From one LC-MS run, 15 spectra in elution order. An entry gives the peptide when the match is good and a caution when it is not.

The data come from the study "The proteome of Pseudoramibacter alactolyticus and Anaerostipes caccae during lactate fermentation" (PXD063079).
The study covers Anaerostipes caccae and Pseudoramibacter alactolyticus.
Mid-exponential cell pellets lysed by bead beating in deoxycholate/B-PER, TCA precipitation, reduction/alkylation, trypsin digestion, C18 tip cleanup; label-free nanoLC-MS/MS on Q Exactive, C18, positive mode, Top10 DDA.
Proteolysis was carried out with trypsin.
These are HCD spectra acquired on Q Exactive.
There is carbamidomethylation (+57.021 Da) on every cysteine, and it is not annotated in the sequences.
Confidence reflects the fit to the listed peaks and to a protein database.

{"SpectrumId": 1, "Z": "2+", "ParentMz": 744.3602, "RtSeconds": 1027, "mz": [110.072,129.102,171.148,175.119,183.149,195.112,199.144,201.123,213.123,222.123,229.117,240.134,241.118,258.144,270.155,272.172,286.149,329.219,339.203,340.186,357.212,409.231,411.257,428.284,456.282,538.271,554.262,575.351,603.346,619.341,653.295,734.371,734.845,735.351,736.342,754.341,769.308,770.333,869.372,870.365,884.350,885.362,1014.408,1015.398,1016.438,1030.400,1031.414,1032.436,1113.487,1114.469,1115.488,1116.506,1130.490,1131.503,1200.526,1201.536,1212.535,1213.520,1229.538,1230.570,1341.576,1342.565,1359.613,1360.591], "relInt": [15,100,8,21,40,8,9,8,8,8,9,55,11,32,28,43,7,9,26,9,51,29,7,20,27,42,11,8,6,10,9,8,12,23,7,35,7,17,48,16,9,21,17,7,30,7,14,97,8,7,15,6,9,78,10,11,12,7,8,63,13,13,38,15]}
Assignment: unidentified

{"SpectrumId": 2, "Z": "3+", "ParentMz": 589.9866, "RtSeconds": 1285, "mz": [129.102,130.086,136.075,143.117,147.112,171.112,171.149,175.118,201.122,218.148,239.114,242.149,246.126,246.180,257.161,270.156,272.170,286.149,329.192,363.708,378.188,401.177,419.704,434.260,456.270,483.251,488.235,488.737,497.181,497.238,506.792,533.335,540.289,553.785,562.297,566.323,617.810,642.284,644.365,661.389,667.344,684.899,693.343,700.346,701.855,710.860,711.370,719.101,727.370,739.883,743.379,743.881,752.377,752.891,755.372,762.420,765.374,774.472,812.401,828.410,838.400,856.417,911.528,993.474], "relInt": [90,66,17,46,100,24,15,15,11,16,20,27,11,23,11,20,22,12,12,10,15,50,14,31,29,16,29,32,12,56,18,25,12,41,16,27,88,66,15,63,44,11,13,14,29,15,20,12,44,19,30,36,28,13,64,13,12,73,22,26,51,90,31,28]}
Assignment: ERDPSGITHIQVSTVK with an M+1 precursor [near certain]
Ions assigned: 147.11 y1 | 856.42 b8 | 129.10 y1-H2O | 617.81 b11²⁺ | 774.47 y7 | 642.28 b6 | 130.09 y1-NH3 | 755.37 b7 | 661.39 y6 | 497.24 b9²⁺ | 838.40 b8-H2O | 401.18 b3 | 143.12 int GI-CO | 667.34 b12²⁺ | 727.37 a7 | 553.79 b10²⁺ | 488.74 b9-H2O²⁺ 13C | 434.26 y4 | 911.53 y8 | 456.27 y8²⁺ | 701.86 b13-H2O²⁺ | 488.24 b9-H2O²⁺ | 752.38 b14-H2O²⁺ | 993.47 b9 | 242.15 int IQ | 533.34 y5 | 171.11 int GI | 246.18 y2 | 239.11 int TH | 506.79 y9²⁺ | 644.37 y6-NH3 | 710.86 b13²⁺ | 378.19 b7²⁺ | 419.70 b8-H2O²⁺ | 286.15 b2 | 201.12 int TV

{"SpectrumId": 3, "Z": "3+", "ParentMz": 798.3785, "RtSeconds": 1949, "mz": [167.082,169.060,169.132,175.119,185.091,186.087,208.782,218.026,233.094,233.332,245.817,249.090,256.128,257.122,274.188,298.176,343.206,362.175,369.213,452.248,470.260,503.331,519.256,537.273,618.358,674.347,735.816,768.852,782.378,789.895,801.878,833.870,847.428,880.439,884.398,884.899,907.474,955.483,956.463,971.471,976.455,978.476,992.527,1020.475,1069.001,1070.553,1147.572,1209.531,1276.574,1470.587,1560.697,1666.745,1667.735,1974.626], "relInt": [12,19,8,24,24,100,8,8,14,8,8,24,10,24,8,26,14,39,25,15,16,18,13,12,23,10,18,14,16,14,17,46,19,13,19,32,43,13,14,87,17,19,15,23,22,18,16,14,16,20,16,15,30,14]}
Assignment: ANAPSLATPVM[+15.9949]DTEMNDDKTVR with an M+1 precursor [very likely]; else ANAPSLATPVMDTEM[+15.9949]NDDKTVR with an M+1 precursor [long shot]
Same sequence; the site is what is uncertain.
Ions assigned for the first candidate: 186.09 b2 | 833.87 y14²⁺ | 884.90 y15²⁺ 13C | 1667.74 y14 13C | 298.18 int PSL | 369.21 int APSL | 175.12 y1 | 257.12 b3 | 618.36 y5 | 884.40 y15²⁺ | 169.06 b2-NH3 | 978.48 y8 | 847.43 y7 | 735.82 y12²⁺ | 503.33 y4 | 801.88 y14-CH4SO²⁺ | 976.46 y17²⁺ | 470.26 int PSLAT | 1666.75 y14 | 537.27 b6-NH3 | 256.13 int APS | 274.19 y2

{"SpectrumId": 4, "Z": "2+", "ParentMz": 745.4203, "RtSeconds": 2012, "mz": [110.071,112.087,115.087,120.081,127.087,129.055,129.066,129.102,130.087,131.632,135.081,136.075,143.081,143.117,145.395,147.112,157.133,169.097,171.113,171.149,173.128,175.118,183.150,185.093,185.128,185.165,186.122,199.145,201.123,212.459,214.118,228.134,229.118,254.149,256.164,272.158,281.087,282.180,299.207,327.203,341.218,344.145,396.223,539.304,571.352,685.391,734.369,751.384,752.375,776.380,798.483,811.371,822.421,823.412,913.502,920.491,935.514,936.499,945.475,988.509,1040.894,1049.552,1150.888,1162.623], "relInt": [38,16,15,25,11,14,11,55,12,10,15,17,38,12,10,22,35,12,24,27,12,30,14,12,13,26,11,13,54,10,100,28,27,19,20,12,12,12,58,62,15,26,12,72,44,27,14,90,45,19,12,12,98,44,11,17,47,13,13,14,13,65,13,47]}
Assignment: AAAILNLAPDHLNR with an M+1 precursor [near certain]
Ions assigned: 214.12 b3 | 822.42 y7 | 751.38 y6 | 539.30 y4 | 1049.55 y9 | 327.20 b4 | 299.21 a4 | 935.51 y8 | 1162.62 y10 | 143.08 b2 | 110.07 imm. H | 157.13 int AI-CO | 175.12 y1 | 228.13 int LN | 256.16 int AAI | 112.09 imm. R-NH3 | 341.22 int ILN | 115.09 a2 | 185.13 int AI | 396.22 int NLAP | 282.18 int LAP | 169.10 int AP | 186.12 a3

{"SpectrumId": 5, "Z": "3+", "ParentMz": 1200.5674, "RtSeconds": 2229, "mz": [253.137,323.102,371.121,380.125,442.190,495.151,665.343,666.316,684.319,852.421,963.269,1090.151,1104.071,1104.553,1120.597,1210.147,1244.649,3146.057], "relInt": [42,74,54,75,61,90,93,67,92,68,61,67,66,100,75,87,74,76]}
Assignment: EDGSVTLNKEEVGIAPRPQDAPLAGQACSLDGSGC with an M+1 precursor [toss-up]
Ions assigned: 665.34 int PRPQDA | 684.32 b7-H2O | 495.15 y5 | 380.13 y4 | 1244.65 b24²⁺ | 323.10 y3 | 1104.07 b21²⁺ | 371.12 b4-H2O

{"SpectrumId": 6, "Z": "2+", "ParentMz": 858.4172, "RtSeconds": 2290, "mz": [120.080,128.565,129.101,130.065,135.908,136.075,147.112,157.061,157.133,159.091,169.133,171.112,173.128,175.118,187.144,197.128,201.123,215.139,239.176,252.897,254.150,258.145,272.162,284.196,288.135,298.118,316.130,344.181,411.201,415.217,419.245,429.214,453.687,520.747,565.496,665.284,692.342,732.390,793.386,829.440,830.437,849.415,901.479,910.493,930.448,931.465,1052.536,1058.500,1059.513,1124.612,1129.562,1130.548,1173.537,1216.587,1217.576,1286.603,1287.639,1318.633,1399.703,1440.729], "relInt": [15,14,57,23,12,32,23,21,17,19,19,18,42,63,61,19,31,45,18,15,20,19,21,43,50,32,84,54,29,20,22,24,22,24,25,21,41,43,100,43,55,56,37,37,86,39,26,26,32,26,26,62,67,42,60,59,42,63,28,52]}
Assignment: EWLLDQHTTGDMIR with an M+1 precursor [near certain]
Ions assigned: 793.39 y7 | 930.45 y8 | 316.13 b2 | 1173.54 y10 | 175.12 y1 | 288.14 a2 | 692.34 y6 | 298.12 b2-H2O | 411.20 b3-H2O | 1399.70 y12 | 1058.50 y9 | 520.75 y9-H2O²⁺ | 429.21 b3 | 419.25 y3 | 159.09 imm. W

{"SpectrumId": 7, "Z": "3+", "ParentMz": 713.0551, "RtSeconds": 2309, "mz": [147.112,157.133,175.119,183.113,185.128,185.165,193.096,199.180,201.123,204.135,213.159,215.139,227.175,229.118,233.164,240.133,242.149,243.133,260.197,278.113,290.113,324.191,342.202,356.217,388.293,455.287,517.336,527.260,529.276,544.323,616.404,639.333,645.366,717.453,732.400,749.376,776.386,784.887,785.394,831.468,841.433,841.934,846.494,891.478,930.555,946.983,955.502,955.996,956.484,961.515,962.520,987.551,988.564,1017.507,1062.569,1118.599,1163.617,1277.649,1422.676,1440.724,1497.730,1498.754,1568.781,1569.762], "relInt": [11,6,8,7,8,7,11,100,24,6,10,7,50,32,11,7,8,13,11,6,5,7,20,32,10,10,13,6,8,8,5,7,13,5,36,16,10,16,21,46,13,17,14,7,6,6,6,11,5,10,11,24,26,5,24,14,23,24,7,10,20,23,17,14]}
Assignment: LIEVIAGYNTTDETVEKIK with an M+1 precursor [near certain]
Ions assigned: 199.18 a2 | 227.18 b2 | 356.22 b3 | 229.12 int EV | 1277.65 y11 | 1062.57 y9 | 201.12 int TV | 1163.62 y10 | 785.39 y14²⁺ 13C | 342.20 int IEV | 1497.73 y13 | 1568.78 y14 | 841.93 y15²⁺ 13C | 749.38 y13²⁺ | 784.89 y14²⁺ | 846.49 y7 | 517.34 y4 | 841.43 y15²⁺ | 243.13 int IE | 962.52 y8 13C | 956.00 y17²⁺ 13C | 147.11 y1 | 260.20 y2 | 213.16 int VI | 776.39 y14-NH3²⁺ | 455.29 b4 | 1440.72 y12 | 388.29 y3 | 961.52 y8 | 185.13 int IA | 242.15 int IAG | 215.14 int IE-CO | 183.11 int TV-H2O | 185.17 int VI-CO | 639.33 y11²⁺ | 324.19 int IEV-H2O | 157.13 int IA-CO | 955.50 y17²⁺ | 278.11 int YN | 946.98 y17-NH3²⁺ | 616.40 y5 | 717.45 y6

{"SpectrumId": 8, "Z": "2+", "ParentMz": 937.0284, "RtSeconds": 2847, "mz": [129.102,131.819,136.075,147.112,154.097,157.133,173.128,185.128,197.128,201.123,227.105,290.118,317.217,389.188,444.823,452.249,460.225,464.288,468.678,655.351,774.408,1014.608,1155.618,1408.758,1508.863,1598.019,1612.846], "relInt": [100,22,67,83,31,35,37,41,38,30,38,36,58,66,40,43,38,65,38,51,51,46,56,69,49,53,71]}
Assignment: SAMVALREPSLGPVFGIK with an M+1 precursor [near certain]
Ions assigned: 129.10 y1-H2O | 147.11 y1 | 1612.85 b16 | 1408.76 b14 | 389.19 b4 | 464.29 y4 | 317.22 y3 | 1155.62 b11 | 655.35 b13²⁺ | 1014.61 y10 | 452.25 int PSLGP | 185.13 int AL | 197.13 int PV | 460.23 b5 | 227.11 int EP | 173.13 int SL-CO | 290.12 b3 | 157.13 int AL-CO | 201.12 int SL

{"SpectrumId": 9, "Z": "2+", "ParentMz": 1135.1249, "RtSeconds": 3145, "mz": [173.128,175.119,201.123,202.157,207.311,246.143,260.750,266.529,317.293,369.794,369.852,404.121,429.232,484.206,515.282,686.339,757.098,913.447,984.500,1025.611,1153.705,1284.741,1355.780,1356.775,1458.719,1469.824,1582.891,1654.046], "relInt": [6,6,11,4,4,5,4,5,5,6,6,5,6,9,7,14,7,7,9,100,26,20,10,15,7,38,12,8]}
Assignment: SLIDADAINAMKPGAILINTAR with an M+1 precursor [very likely]
Ions assigned: 1025.61 y10 | 1469.82 y14 | 1153.71 y11 | 1284.74 y12 | 1356.78 y13 13C | 686.34 b7 | 1582.89 y15 | 201.12 b2 | 1355.78 y13 | 984.50 b10 | 429.23 b4 | 173.13 a2 | 175.12 y1

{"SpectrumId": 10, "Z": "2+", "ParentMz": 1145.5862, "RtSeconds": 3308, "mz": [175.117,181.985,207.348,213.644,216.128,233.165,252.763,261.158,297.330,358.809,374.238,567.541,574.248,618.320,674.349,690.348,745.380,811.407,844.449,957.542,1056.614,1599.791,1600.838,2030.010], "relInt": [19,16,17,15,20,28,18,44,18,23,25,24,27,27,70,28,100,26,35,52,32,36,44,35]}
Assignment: FLTDNVEADDLVLVAGAGDINK with an M+1 precursor [very likely]
Ions assigned: 745.38 y8 | 674.35 y7 | 957.54 y10 | 261.16 b2 | 1599.79 y16 | 844.45 y9 | 1056.61 y11 | 233.17 a2 | 690.35 b6 | 574.25 b5-NH3 | 374.24 y3

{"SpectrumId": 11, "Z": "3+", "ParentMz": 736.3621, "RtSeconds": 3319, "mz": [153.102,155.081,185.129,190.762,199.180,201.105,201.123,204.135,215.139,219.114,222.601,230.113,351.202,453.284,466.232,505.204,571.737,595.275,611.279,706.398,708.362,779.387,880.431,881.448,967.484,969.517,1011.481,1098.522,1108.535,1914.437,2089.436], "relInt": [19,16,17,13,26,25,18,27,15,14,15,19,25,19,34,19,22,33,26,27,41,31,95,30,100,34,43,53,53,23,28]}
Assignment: KLAYTQFDMPMTAIEDFGK with an M+1 precursor [near certain]
Ions assigned: 967.48 b8 | 880.43 y8 | 1108.54 y10 | 1098.52 b9 | 1011.48 y9 | 708.36 y6 | 466.23 y4 | 595.28 y5 | 779.39 y7 | 204.14 y2 | 611.28 y11-H2O²⁺ | 351.20 y3 | 230.11 int TQ | 185.13 int LA

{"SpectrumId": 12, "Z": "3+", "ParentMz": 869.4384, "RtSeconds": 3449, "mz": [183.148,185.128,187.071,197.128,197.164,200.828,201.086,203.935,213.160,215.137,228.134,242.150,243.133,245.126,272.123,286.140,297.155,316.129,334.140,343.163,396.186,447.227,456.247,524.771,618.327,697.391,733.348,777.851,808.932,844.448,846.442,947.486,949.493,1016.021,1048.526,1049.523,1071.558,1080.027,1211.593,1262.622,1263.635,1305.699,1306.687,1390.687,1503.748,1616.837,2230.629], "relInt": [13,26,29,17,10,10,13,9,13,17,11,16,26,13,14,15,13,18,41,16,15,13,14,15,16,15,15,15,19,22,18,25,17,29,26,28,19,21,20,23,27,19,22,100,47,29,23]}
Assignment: EGFLEAN[+0.9840]GVALLGADVTTIDKAEDR with an M+1 precursor [very likely]
Ions assigned: 1390.69 y13 | 1503.75 y14 | 334.14 b3 | 187.07 b2 | 1616.84 y15 | 1049.52 b21-H2O²⁺ | 1263.64 y11 13C | 243.13 int LE | 1048.53 y9 | 185.13 int AL | 947.49 y8 | 1262.62 y11 | 844.45 y16²⁺ | 1080.03 y21²⁺ | 808.93 y15²⁺ | 846.44 y7 | 316.13 b3-H2O | 197.13 int TI-H2O | 215.14 int TI | 618.33 y5 | 343.16 int AN[+0.9840]GV | 242.15 int LGA | 733.35 y6 | 286.14 int ADV | 524.77 y9²⁺ | 272.12 int N[+0.9840]GV | 447.23 b4 | 201.09 int EA | 228.13 int GVA

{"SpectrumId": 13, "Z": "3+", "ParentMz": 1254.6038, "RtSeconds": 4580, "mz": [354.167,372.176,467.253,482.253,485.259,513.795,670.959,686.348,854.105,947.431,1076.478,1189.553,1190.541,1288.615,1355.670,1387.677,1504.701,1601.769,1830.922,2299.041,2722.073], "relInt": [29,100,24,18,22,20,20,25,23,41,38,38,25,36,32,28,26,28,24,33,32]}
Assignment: EIEIYSEADPSDLPWGKLDVDVVLECTGFFTSK with an M+2 precursor [very likely]
Ions assigned: 372.18 b3 | 947.43 y8 | 1189.55 y10 | 1076.48 y9 | 1288.62 y11 | 1355.67 y24²⁺ | 354.17 b3-H2O | 1601.77 y14 | 1387.68 y12 | 1504.70 y27-NH3²⁺ | 686.35 y6 | 467.25 b4-H2O | 485.26 b4 | 482.25 y4

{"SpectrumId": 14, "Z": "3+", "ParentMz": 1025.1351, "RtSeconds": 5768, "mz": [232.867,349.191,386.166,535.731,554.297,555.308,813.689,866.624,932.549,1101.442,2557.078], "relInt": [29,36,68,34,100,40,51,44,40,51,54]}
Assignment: NAEAITQQIVDQFYAMFDAMDDPYFK with an M+2 precursor [toss-up]
Ions assigned: 554.30 y4 | 386.17 b4 | 1101.44 y9

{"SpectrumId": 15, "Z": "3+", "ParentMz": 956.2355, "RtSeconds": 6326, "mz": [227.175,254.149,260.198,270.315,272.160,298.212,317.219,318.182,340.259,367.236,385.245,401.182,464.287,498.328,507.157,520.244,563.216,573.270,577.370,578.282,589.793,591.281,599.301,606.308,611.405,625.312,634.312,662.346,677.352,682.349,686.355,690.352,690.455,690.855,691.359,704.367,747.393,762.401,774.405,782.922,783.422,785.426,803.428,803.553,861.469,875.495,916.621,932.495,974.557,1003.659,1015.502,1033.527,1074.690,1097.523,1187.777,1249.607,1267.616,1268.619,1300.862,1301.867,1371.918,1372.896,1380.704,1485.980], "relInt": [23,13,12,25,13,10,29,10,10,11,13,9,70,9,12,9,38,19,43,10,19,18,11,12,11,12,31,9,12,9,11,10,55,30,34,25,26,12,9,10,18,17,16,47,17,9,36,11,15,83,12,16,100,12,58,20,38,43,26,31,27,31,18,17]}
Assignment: GITM[+15.9949]TALVETYAILALLASILLLFGIK with an M+2 precursor [near certain]
Ions assigned: 1074.69 y10 | 1003.66 y9 | 464.29 y4 | 1187.78 y11 | 690.46 y6 | 803.55 y7 | 577.37 y5 | 1268.62 b12 13C | 1267.62 b12 | 916.62 y8 | 1301.87 y12 13C | 317.22 y3 | 1371.92 y13 | 1300.86 y12 | 704.37 b7 | 227.18 int IL | 1249.61 b12-H2O | 573.27 b6-H2O | 1380.70 b13 | 591.28 b6 | 785.43 b8-H2O | 803.43 b8 | 1033.53 b10 | 254.15 b3-H2O | 272.16 b3 | 385.25 int TALV | 260.20 y2 | 1015.50 b10-H2O | 686.36 b7-H2O | 298.21 int AIL | 318.18 int LFG | 340.26 int ILL | 401.18 b4-H2O | 520.24 b5